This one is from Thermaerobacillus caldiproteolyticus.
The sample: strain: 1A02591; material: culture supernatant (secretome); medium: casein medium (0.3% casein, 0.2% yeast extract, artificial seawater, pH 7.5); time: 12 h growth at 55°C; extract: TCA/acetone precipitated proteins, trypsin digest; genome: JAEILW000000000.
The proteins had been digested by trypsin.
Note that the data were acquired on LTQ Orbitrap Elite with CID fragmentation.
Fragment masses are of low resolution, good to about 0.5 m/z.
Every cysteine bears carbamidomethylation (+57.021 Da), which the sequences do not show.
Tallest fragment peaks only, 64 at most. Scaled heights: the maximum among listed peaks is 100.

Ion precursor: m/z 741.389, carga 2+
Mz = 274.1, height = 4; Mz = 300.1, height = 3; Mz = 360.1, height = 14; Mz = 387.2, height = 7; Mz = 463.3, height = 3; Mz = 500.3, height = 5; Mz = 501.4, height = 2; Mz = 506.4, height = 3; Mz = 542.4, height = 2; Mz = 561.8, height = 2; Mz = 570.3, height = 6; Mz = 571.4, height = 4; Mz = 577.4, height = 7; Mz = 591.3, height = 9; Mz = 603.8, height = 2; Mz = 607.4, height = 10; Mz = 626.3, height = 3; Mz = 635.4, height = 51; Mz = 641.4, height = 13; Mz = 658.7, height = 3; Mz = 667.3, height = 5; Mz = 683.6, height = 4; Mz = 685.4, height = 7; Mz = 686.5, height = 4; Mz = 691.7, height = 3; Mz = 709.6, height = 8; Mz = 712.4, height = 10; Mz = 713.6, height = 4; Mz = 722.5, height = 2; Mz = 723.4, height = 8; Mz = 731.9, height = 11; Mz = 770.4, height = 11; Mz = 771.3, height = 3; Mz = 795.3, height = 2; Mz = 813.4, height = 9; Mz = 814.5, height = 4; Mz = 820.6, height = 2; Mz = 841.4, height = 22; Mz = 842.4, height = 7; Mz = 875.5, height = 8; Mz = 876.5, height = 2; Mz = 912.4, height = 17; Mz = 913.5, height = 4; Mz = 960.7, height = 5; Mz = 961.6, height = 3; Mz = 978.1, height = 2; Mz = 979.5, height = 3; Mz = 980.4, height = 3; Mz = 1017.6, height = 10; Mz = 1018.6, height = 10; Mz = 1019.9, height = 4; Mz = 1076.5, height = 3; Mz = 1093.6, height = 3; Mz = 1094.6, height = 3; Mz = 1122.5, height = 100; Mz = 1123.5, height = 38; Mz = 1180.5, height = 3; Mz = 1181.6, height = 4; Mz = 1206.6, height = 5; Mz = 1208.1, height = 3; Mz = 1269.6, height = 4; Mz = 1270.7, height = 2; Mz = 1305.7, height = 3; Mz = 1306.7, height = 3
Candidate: VLM(+15.99)PLAAYPFSEK (0.99)
Mods: oxidation on M3
Elemental formula: C70H108N14O19S
Monoisotopic mass: 1480.7636 Da
Cleavages seen: 7 of 12
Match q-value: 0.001
Protein: Putative 3-demethylubiquinone-9 3-methyltransferase (Glyoxalase superfamily) (HNR31_002993, A0A7V9Z8U0)
Neutral mass: 1480.763 Da
Labelled peaks: 607.4 y5; 770.4 y6 +Y; 841.4 y7 +A; 912.4 y8 +A; 1122.5 y10 +PL; 561.8 y10²⁺; 1269.6 y11 +M(+15.99); 635.4 y11²⁺; 360.1 b3 +VLM(+15.99); 570.3 b5 +PL; 641.4 b6 +A; 712.4 b7 +A; 875.5 b8 +Y; 1206.6 b11 +PFS; 713.6 b7 iso1; 771.3 y6 iso1; 842.4 y7 iso1; 876.5 b8 iso1; 913.5 y8 iso1; 1123.5 y10 iso1; 1270.7 y11 iso1